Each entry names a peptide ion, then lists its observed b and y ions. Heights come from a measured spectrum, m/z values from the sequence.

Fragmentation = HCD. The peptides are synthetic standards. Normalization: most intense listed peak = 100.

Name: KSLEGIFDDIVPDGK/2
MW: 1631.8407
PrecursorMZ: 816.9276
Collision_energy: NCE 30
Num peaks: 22
147.11 4 y1
204.13 28 y2
216.13 2 b2
319.16 6 y3
329.22 2 b3
416.21 100 y4
458.26 5 b4
515.28 11 y5
628.37 13 y6
743.39 3 y7
775.43 4 b7
858.42 4 y8
890.46 6 b8
1005.49 21 y9
1118.57 16 y10
1175.59 11 y11
1217.64 39 b11
1304.64 4 y12
1417.72 4 y13
1429.72 4 b13
1486.74 2 b14
1504.75 6 y14

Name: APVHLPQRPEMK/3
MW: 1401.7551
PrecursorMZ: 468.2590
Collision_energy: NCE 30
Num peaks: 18
147.11 22 y1
169.10 27 b2
268.17 4 b3
278.15 27 y2
405.22 7 b4
443.23 33 y7++
499.78 27 y8++
504.25 8 y4
518.31 11 b5
563.31 25 b10++
568.31 79 y9++
617.84 33 y10++
628.83 7 b11++
660.35 2 y5
666.37 16 y11++
788.41 4 y6
885.46 100 y7
998.55 23 y8

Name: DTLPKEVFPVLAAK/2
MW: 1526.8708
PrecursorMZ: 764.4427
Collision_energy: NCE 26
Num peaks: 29
147.11 5 y1
217.08 5 b2
218.15 7 y2
289.19 7 y3
330.17 2 b3
402.27 4 y4
427.22 1 b4
501.34 1 y5
514.28 5 b9++
551.34 4 y10++
563.81 5 b10++
598.39 9 y6
599.86 100 y11++
620.35 7 b11++
655.87 4 b12++
656.41 12 y12++
684.36 3 b6
706.93 19 y13++
745.46 10 y7
783.42 3 b7
844.53 9 y8
930.49 5 b8
973.57 16 y9
1101.67 4 y10
1126.61 6 b10
1198.72 22 y11
1239.70 2 b11
1310.74 2 b12
1381.77 2 b13

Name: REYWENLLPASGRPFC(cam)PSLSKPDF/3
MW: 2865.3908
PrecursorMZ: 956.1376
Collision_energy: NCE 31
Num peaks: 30
166.09 1 y1
281.11 10 y2
286.15 2 b2
378.17 71 y3
382.67 2 b5++
439.69 4 b6++
449.21 1 b3
496.24 4 b7++
506.26 8 y4
552.78 1 b8++
593.29 4 y5
635.29 3 b4
764.34 7 b5
786.90 9 b13++
878.38 18 b6
881.93 3 y16++
890.46 1 y8
908.96 2 b15++
938.47 1 y17++
988.98 7 b16++
991.46 17 b7
1050.49 1 y9
1081.02 10 b18++
1104.55 18 b8
1137.56 18 b19++
1181.08 31 b20++
1245.12 100 b21++
1272.64 1 b10
1294.61 1 y11
1762.86 3 y16

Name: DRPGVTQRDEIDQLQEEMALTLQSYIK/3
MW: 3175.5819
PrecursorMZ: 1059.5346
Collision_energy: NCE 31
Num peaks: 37
147.11 23 y1
260.20 25 y2
272.14 17 b2
423.26 13 y3
455.75 5 b8++
510.29 19 y4
513.26 17 b9++
525.28 1 b5
577.78 8 b10++
634.32 14 b11++
638.35 10 y5
691.84 100 b12++
751.43 8 y6
754.38 2 b7
755.87 6 b13++
812.41 9 b14++
852.48 11 y7
876.44 13 b15++
940.96 15 b16++
965.57 6 y8
1005.48 27 b17++
1025.51 2 b9
1036.60 7 y9
1071.00 17 b18++
1106.52 28 b19++
1163.06 17 b20++
1167.64 4 y10
1213.58 19 b21++
1270.13 13 b22++
1296.69 5 y11
1334.16 11 b23++
1377.67 9 b24++
1382.67 5 b12
1425.73 2 y12
1459.20 14 b25++
1515.75 7 b26++
1794.93 5 y15

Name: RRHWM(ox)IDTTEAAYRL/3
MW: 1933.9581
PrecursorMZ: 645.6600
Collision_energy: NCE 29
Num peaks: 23
132.10 10 y1
225.64 8 b3++
288.20 3 y2
313.21 13 b2
318.68 4 b4++
392.20 6 b5++
448.74 3 b6++
451.27 5 y3
506.25 100 b7++
522.30 8 y4
556.77 4 b8++
593.34 25 y5
636.35 14 b4
671.82 21 b10++
707.34 10 b11++
722.38 13 y6
742.86 23 b12++
743.36 15 y12++
811.89 9 y13++
823.43 16 y7
924.48 76 y8
1039.51 15 y9
1152.59 8 y10

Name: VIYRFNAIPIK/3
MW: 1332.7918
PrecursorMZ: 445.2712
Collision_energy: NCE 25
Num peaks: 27
147.11 7 y1
179.13 1 y3++
213.16 10 b2
235.67 1 y4++
260.20 1 y2
266.67 1 b4++
328.21 1 y6++
340.20 1 b5++
357.25 23 y3
376.22 1 b3
397.22 1 b6++
432.74 1 b7++
470.33 1 y4
479.80 2 y8++
489.28 1 b8++
532.32 1 b4
537.81 1 b9++
541.37 1 y5
561.33 100 y9++
594.35 1 b10++
617.87 28 y10++
655.41 1 y6
679.39 1 b5
793.44 1 b6
802.48 1 y7
864.47 2 b7
977.56 1 b8

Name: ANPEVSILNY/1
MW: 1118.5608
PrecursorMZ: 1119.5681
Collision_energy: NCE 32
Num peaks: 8
186.09 25 b2
283.14 13 b3
296.12 33 y2
409.21 30 y3
412.18 100 b4
511.25 57 b5
598.28 51 b6
824.45 19 b8

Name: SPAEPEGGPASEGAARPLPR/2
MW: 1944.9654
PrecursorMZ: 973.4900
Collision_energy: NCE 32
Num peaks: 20
175.12 5 y1
185.09 2 b2
256.13 13 b3
272.17 7 y2
385.17 19 b4
482.31 19 y4
611.27 2 b6
639.85 2 y13++
668.36 44 y14++
725.31 6 b8
781.41 100 y16++
837.51 17 y8
837.91 6 b18++
845.93 7 y17++
881.45 20 y18++
929.97 3 y19++
1109.47 6 b12
1221.67 2 y12
1464.67 4 b16
1561.81 2 y16

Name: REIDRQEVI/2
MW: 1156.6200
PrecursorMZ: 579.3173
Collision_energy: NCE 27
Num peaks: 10
132.10 5 y1
231.17 8 y2
286.15 8 b2
464.24 53 b7++
513.77 25 b8++
514.26 100 b4
644.37 67 y5
670.36 8 b5
872.48 12 y7
1001.53 15 y8

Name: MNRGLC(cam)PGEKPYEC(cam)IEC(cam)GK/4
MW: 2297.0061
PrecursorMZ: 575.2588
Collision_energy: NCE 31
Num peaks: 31
147.11 8 y1
204.13 10 y2
286.65 17 b5++
303.65 2 y5++
364.16 22 y3
366.67 22 b6++
383.66 4 y6++
402.19 10 b3
415.19 2 b7++
443.70 1 b8++
459.21 5 b4
493.21 26 y4
522.90 38 y13+++
572.30 56 b5
578.24 6 y9++
606.29 15 y5
642.29 11 y10++
702.33 3 b12++
706.81 4 y11++
732.33 27 b6
735.32 16 y12++
766.32 14 y6
766.85 4 b13++
783.85 100 y13++
846.87 2 b14++
863.87 2 y14++
895.36 4 y7
1015.44 2 b9
1058.43 2 y8
1155.48 32 y9
1283.58 1 y10

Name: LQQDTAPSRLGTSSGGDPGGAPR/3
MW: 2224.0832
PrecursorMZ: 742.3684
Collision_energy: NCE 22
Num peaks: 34
242.15 4 b2
272.17 4 y2
277.66 20 y6++
335.17 2 y7++
435.71 5 y10++
457.25 24 y5
479.22 5 y11++
499.26 3 b9++
529.75 3 y12++
554.30 83 y6
555.80 5 b10++
558.26 2 y13++
584.31 4 b11++
614.80 2 y14++
634.83 7 b12++
669.33 9 y7
678.35 8 b13++
692.85 6 y15++
721.87 9 b14++
726.35 29 y8
736.37 71 y16++
750.38 6 b15++
778.89 3 b16++
783.37 22 y9
836.40 22 b17++
870.41 12 y10
884.93 100 b18++
928.45 9 y20++
957.44 6 y11
977.47 2 b21++
1058.49 3 y12
1115.51 2 y13
1268.66 2 b12
1671.79 2 b17

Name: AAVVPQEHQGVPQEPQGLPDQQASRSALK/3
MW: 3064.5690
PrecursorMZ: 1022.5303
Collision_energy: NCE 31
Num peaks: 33
143.08 10 b2
147.11 6 y1
242.15 100 b3
260.20 5 y2
341.22 11 b4
494.78 6 y9++
600.82 27 y11++
657.36 4 y12++
661.40 3 y6
732.44 9 y7
735.87 3 b14++
798.43 35 y15++
832.43 7 b8
860.49 6 y8
862.95 4 y16++
960.49 6 b9
975.51 34 y18++
988.55 27 y9
1017.51 11 b10
1103.55 8 b21++
1103.58 8 y10
1116.58 34 b11
1117.58 24 y21++
1186.11 9 y22++
1200.63 86 y11
1313.72 7 y12
1341.69 4 b13
1363.19 37 y25++
1370.74 12 y13
1412.72 7 y26++
1470.73 8 b14
1595.85 21 y15
1950.00 9 y18

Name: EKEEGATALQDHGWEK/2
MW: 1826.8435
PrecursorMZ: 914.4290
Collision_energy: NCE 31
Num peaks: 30
147.11 14 y1
258.14 42 b2
276.16 16 y2
387.19 40 b3
462.23 18 y3
516.23 16 b4
519.26 55 y4
644.29 13 b6
656.32 100 y5
656.82 8 y12++
683.82 7 b13++
745.34 7 b7
771.34 33 y6
776.85 21 b14++
785.86 14 y14++
816.37 9 b8
841.38 24 b15++
849.91 24 y15++
899.40 35 y7
929.46 11 b9
1012.48 47 y8
1083.52 49 y9
1172.54 13 b11
1184.57 74 y10
1255.61 27 y11
1309.60 8 b12
1312.63 84 y12
1441.67 40 y13
1552.70 19 b14
1570.71 34 y14